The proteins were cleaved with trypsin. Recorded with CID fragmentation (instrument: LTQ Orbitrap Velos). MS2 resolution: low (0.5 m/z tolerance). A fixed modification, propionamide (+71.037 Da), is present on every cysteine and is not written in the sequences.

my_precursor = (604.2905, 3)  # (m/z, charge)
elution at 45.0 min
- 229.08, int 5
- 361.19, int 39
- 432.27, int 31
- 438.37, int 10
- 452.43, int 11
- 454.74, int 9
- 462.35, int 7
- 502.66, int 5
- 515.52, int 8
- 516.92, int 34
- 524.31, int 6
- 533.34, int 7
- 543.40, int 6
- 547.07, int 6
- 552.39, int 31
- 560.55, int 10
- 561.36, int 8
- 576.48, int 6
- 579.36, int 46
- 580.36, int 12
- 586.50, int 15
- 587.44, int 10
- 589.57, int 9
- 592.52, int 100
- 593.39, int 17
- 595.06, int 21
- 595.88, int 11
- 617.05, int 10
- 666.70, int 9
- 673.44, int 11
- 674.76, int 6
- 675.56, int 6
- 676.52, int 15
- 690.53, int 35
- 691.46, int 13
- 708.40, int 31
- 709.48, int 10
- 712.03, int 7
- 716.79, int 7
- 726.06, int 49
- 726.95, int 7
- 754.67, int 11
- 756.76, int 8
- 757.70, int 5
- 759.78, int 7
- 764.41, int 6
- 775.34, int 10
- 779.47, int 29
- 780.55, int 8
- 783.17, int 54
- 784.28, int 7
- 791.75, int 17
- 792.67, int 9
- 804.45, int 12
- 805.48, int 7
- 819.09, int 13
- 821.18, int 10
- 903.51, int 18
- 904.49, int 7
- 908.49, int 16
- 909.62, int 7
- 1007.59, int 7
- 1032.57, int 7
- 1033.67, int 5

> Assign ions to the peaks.
y3	361.19
y4	432.27
y5	579.36
y6	708.40
y7	779.47
y8	908.49
y8^2	454.74
y9	1007.59
y15^2	821.18
b8	804.45
b9	903.51
b9^2	452.43
b10	1032.57
b10^2	516.92
b11^2	552.39
b12^2	617.05
b13^2	690.53
b14^2	726.06
b15^2	754.67
b16^2	819.09
b6-NH3	673.44
b11-H2O^2	543.40
y5+i	580.36
y6+i	709.48
y7+i	780.55
b8+i	805.48
b9+i	904.49
y8+i	909.62
b10+i	1033.67

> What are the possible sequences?
AVKFEDGGVEAEFAGER [99%]

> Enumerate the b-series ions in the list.
b8, b9, b10, b11, b12, b13, b14, b15 and b16.

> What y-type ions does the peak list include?
y3, y4, y5, y6, y7, y8, y9 and y15.

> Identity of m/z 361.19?
The signal at m/z 361.19 is annotated y3: the last 3 residues (GER), charge 1+.

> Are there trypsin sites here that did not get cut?
Yes: after K3 (1 in all).